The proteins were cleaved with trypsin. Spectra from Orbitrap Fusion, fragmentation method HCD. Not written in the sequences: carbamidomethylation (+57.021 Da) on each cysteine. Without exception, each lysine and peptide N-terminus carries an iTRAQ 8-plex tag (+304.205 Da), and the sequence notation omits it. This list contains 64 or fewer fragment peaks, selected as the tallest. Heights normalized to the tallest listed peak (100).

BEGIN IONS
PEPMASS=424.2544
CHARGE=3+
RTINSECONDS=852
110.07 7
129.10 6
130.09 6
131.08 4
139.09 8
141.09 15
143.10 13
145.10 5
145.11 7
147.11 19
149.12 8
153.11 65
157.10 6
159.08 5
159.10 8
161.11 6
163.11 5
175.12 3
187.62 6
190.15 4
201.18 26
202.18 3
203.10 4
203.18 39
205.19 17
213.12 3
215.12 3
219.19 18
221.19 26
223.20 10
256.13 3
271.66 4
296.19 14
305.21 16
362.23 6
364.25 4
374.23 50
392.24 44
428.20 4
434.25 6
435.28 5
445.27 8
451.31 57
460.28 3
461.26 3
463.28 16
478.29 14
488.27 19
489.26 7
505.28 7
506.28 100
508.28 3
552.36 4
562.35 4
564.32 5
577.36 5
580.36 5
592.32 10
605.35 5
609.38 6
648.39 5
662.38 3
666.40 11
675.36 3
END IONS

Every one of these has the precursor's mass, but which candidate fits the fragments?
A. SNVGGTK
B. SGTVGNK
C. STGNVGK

Candidate A: SNVGGTK. Match counts for b and y ions: 8 for A, 2 for B and 2 for C.

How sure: high
Explained peaks: b(2) at 506.28, y(1) at 451.31, y(5)-H2O 2+ at 374.23, b(1) at 392.24, b(2)-H2O at 488.27, intact tag at 305.21, y(3)-H2O 2+ at 296.19, a(2) at 478.29, y(4) at 666.40, b(2)-NH3 at 489.26, y(3) at 609.38, y(4)-H2O at 648.39, a(3) at 577.36, b(3) at 605.35, y(2) at 552.36, a(1) at 364.25, b(4) at 662.38